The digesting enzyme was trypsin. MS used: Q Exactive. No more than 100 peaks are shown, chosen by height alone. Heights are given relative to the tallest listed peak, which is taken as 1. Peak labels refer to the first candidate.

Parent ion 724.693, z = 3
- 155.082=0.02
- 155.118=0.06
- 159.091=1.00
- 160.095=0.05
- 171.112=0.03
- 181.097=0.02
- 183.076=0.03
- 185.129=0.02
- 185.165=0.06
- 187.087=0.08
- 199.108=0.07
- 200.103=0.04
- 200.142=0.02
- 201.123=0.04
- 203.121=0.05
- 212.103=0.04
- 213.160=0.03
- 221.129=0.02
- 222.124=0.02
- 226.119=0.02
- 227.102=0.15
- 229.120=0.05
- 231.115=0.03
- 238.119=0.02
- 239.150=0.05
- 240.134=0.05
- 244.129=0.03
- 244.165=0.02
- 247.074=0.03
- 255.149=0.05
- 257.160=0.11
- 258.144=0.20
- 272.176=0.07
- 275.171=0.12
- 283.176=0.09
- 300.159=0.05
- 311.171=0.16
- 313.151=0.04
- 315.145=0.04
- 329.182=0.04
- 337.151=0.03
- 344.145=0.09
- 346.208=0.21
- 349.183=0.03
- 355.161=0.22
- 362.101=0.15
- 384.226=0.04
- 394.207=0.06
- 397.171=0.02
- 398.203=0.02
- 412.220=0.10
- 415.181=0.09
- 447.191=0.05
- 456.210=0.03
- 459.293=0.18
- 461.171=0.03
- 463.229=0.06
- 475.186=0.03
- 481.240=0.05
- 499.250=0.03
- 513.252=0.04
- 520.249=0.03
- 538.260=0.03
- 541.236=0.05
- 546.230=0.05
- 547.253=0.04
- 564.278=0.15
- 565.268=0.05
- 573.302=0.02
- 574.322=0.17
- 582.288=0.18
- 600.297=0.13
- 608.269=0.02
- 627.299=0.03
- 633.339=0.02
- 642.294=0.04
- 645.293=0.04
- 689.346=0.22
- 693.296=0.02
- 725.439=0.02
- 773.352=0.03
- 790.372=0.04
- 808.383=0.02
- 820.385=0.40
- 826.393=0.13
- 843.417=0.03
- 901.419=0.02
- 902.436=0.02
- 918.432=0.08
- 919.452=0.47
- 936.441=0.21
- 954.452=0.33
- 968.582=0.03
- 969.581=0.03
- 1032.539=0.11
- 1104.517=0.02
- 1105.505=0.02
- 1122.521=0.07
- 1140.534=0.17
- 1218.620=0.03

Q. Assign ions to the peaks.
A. y(2)+ +QK (275.171), y(3)+ +A (346.208), y(4)+ +L (459.293), y(5)+ +D (574.322), y(6)+ +D (689.346), y(7)+ +M (820.385), y(8)+ +V (919.452), y(9)+ +L (1032.539), y(10)+ +W (1218.620), b(2)+ +TP (199.108), b(4)+ +GG (313.151), b(5)+ +V (412.220), b(6)+ +S (499.250), b(7)+ +T (600.297), b(9)+ +PE (826.393), b(10)+ +Q (954.452), b(11)+ +W (1140.534), y(2)-H2O+ (257.160), y(2)-NH3+ (258.144), y(3)-NH3+ (329.182), y(8)-NH3+ (902.436), b(2)-H2O+ (181.097), b(3)-H2O+ (238.119), b(5)-H2O+ (394.207), b(6)-H2O+ (481.240), b(7)-H2O+ (582.288), b(9)-H2O+ (808.383), b(10)-H2O+ (936.441), b(11)-H2O+ (1122.521), a(2)+ (171.112), a(5)+ (384.226), internal PG (155.082), internal LA (185.129), internal LV-CO (185.165), internal AQ (200.103), internal DL-CO (201.123), internal VM-CO (203.121), internal PGG (212.103), internal LV (213.160), internal GVS-H2O (226.119), internal PE (227.102), internal DL (229.120), internal VM (231.115), internal GVS (244.129), internal MD (247.074), internal PGGV (311.171), internal QW (315.145), internal PEQ-H2O (337.151), internal DDL (344.145), internal PEQ (355.161), internal MDD (362.101), internal PGGVS (398.203), internal STPE (415.181), internal TPEQ (456.210), internal VMDD (461.171), internal MDDL (475.186), internal PEQW (541.236), Imm-W (159.091), Imm-W 13C (160.095)

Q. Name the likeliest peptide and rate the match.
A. TPGGVSTPEQWLVMDDLAQK - almost certain, 99%